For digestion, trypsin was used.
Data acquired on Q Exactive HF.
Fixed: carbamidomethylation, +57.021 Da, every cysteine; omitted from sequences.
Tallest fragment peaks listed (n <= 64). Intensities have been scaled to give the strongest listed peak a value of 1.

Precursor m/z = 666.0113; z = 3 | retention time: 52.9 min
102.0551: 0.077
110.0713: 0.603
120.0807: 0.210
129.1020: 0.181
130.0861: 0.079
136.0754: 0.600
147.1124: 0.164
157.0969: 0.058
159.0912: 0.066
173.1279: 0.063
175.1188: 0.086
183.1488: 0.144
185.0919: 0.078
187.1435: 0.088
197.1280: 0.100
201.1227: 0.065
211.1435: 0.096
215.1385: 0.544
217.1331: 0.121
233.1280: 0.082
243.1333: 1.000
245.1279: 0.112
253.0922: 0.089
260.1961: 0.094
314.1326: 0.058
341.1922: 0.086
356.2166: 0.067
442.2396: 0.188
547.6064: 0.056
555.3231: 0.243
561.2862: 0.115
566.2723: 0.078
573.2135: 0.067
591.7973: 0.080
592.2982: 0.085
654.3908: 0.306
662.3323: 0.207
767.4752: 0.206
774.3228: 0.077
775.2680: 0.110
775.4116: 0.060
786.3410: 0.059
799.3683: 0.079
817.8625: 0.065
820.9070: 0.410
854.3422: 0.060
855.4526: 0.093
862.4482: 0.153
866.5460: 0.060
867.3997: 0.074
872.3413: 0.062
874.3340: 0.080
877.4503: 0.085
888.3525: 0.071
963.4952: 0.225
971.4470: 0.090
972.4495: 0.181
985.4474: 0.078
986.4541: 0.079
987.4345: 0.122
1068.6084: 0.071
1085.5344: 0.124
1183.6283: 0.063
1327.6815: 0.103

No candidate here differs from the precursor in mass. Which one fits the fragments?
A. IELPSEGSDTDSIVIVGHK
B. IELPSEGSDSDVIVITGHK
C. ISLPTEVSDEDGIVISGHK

IELPSEGSDSDVIVITGHK (B).

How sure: 99%
Explained peaks:
147.1124 y1
341.1922 y3
442.2396 y4
555.3231 y5
654.3908 y6
767.4752 y7
866.5460 y8
1068.6084 y10
1183.6283 y11
1327.6815 y13
820.9070 y16²⁺
547.6064 y16³⁺
877.4503 y17²⁺
243.1333 b2
356.2166 b3
129.1020 y1-H2O
130.0861 y1-NH3
215.1385 a2
157.0969 int PS-CO
183.1488 int LP-CO
185.0919 int PS
211.1435 int LP
314.1326 int PSE
573.2135 int PSEGSD
102.0551 immonium E
110.0713 immonium H